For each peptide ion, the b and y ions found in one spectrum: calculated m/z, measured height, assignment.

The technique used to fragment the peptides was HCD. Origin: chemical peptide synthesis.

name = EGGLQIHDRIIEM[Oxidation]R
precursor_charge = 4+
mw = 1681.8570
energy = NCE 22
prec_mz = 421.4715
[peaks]
187.071[6] "b2"
362.522[9] "y8³⁺"
400.217[39] "y9³⁺"
442.903[80] "y10³⁺"
451.197[1] "y3"
474.750[9] "y7²⁺"
480.598[32] "y11³⁺"
499.605[100] "y12³⁺"
518.612[72] "y13³⁺"
543.280[23] "y8²⁺"
599.822[12] "y9²⁺"
663.851[11] "y10²⁺"

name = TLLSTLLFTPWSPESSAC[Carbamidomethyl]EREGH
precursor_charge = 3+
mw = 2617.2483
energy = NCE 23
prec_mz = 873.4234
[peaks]
156.077[3] "y1"
213.098[2] "y2"
215.139[42] "b2"
328.223[16] "b3"
342.141[1] "y3"
415.255[10] "b4"
498.242[2] "y4"
516.303[7] "b5"
516.712[1] "y9²⁺"
627.284[1] "y5"
629.387[12] "b6"
629.759[11] "y11²⁺"
673.276[8] "y12²⁺"
742.471[6] "b7"
766.315[3] "y13²⁺"
787.315[3] "y6"
814.842[100] "y14²⁺"
858.352[2] "y7"
865.365[61] "y15²⁺"
889.539[2] "b8"
938.900[67] "y16²⁺"
945.384[2] "y8"
990.587[2] "b9"
995.442[51] "y17²⁺"
1032.416[3] "y9"
1051.984[18] "y18²⁺"
1102.507[12] "y19²⁺"
1146.024[23] "y20²⁺"
1161.459[1] "y10"
1202.566[15] "y21²⁺"
1203.586[13] "b21²⁺"
1258.512[17] "y11"
1345.544[8] "y12"
1531.623[1] "y13"
1628.676[7] "y14"
1729.724[1] "y15"

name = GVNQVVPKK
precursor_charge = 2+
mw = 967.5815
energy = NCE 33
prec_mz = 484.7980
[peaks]
147.113[12] "y1"
157.097[16] "b2"
271.140[10] "b3"
275.208[9] "y2"
349.732[1] "y6²⁺"
372.261[100] "y3"
399.199[7] "b4"
406.753[12] "y7²⁺"
456.287[1] "y8²⁺"
471.329[33] "y4"
498.267[8] "b5"
570.397[26] "y5"
597.336[4] "b6"
694.388[1] "b7"
698.456[11] "y6"
812.499[28] "y7"

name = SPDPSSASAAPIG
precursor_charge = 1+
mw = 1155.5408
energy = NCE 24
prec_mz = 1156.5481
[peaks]
286.176[3] "y3"
357.213[2] "y4"
397.172[2] "b4"
484.204[2] "b5"
515.282[1] "y6"
571.236[2] "b6"
586.320[1] "y7"
642.273[9] "b7"
729.305[5] "b8"
800.342[18] "b9"
857.436[8] "y10"
871.379[100] "b10"
968.432[2] "b11"
972.463[1] "y11"
1081.516[14] "b12"

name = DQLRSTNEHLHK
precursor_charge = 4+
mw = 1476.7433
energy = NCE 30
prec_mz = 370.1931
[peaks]
147.113[100] "y1"
244.093[37] "b2"
267.661[11] "y4²⁺"
284.172[64] "y2"
351.182[11] "b6²⁺"
361.172[7] "b9³⁺"
374.532[33] "y9³⁺"
389.204[58] "y6²⁺"
397.256[40] "y3"
412.227[74] "y10³⁺"
439.728[11] "y7²⁺"
483.244[30] "y8²⁺"
534.315[20] "y4"
701.358[39] "b6"

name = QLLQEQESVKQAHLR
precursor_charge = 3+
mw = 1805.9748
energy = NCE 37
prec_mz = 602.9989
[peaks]
175.119[71] "y1"
242.150[48] "b2"
288.203[10] "y2"
376.730[14] "y6²⁺"
425.262[17] "y3"
426.264[9] "y7²⁺"
496.299[51] "y4"
534.301[10] "y9²⁺"
598.331[16] "y10²⁺"
624.358[100] "y5"
656.349[17] "b11²⁺"
662.852[15] "y11²⁺"
752.453[70] "y6"
783.423[11] "y13²⁺"
938.553[43] "y8"
1067.596[33] "y9"
1195.654[11] "y10"

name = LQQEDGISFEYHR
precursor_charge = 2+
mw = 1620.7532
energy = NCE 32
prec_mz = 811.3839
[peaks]
175.119[57] "y1"
242.150[74] "b2"
312.178[21] "y2"
370.208[13] "b3"
475.241[25] "y3"
604.284[12] "y4"
751.352[34] "y5"
838.384[100] "y6"
951.468[13] "y7"
1008.490[66] "y8"
1123.517[52] "y9"
1252.559[44] "y10"
1380.618[51] "y11"

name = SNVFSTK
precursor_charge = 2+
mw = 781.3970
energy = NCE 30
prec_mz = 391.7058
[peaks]
147.113[52] "y1"
202.082[100] "b2"
248.160[45] "y2"
301.151[8] "b3"
335.193[98] "y3"
482.261[84] "y4"
581.329[56] "y5"
695.372[12] "y6"

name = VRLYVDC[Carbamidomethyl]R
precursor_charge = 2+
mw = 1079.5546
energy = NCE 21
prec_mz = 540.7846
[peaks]
175.119[1] "y1"
256.177[1] "b2"
335.150[100] "y2"
631.393[1] "b5"
712.308[1] "y5"
746.420[88] "b6"
825.392[3] "y6"
906.450[1] "b7"

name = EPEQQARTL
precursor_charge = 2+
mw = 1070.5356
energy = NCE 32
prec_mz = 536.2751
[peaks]
132.102[7] "y1"
227.103[7] "b2"
233.150[15] "y2"
294.677[1] "y5²⁺"
358.706[2] "y6²⁺"
389.251[48] "y3"
460.288[100] "y4"
471.754[24] "y8²⁺"
588.346[93] "y5"
716.405[45] "y6"
845.448[47] "y7"
942.500[3] "y8"